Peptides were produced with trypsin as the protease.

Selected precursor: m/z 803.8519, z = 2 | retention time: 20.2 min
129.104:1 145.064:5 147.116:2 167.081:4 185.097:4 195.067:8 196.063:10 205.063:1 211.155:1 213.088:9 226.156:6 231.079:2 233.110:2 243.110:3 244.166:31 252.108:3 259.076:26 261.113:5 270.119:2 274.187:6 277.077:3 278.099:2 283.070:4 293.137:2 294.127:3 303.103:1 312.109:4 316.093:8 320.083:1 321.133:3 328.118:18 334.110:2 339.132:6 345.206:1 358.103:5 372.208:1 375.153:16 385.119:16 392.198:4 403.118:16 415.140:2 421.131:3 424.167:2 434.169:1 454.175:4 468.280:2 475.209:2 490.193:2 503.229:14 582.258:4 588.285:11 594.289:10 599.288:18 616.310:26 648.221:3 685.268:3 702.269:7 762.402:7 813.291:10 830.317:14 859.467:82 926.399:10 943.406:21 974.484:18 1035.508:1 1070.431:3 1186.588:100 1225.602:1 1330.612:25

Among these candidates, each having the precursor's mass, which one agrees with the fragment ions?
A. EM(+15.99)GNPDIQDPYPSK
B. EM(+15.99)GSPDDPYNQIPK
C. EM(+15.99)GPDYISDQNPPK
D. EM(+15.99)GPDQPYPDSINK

Pick B, EM(+15.99)GSPDDPYNQIPK.

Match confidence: 98%
Peaks accounted for: 205.063 -> internal M(+15.99)G, 213.088 -> b2-CH4SO, 226.156 -> y2-H2O, 244.166 -> y2, 259.076 -> b2-H2O, 316.093 -> b3-H2O, 334.110 -> b3, 403.118 -> b4-H2O, 415.140 -> internal SPDD, 421.131 -> b4, 468.280 -> y4-NH3, 490.193 -> internal DPYN, 616.310 -> internal PYNQI, 702.269 -> internal PDDPYN, 762.402 -> y6, 859.467 -> y7, 974.484 -> y8, 1186.588 -> y10, 1330.612 -> y12